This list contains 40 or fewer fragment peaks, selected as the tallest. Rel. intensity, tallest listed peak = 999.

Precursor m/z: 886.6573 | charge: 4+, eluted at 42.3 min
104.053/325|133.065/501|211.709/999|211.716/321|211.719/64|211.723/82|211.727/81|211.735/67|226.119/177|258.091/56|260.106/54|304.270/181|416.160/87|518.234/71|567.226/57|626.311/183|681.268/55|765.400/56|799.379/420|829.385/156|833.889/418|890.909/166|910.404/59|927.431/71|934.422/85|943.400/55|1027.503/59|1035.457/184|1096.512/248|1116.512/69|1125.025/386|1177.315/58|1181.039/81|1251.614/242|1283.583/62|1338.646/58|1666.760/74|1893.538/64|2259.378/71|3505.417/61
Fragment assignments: 104.053 immonium M | 226.119 PQ internal | 258.091 PC[Carbamidomethyl] internal | 260.106 b(2) | 416.160 PC[Carbamidomethyl]AS internal | 626.311 y(11)^2+ | 799.379 y(7) | 829.385 b(8)-H2O | 833.889 y(15)^2+ | 890.909 y(16)^2+ | 910.404 y(8)-NH3 | 927.431 y(8) | 934.422 y(17)^2+ | 1035.457 b(10) | 1096.512 y(20)^2+ | 1116.512 y(21)-NH3^2+ | 1125.025 y(21)^2+ | 1251.614 y(11) | 1338.646 y(12) | 1666.760 y(15)
Proposed peptides:
1. QMSVNSSIMGMQGPNLSNPC[Carbamidomethyl]ASPQVQPMHSEAK with an M+1 precursor [strong]
Share of listed intensity explained: 54%; Source protein: Cyclic AMP-responsive element-binding protein 5 (CREB5, Q02930); Taxon: Homo sapiens; Order not shown by the fragments: Q1-M2, S3-G10, M11-Q12, P14-L16, P19-A21, P23-V25, P27-K33

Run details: This one is from Homo sapiens. Sample details: strain: U2OS; material: cells; extract: SUMO-modified peptides enriched; method: Q Exactive HF, fractionated; fraction: fraction 5. The enzyme used for digestion was trypsin. The spectra were recorded with HCD fragmentation.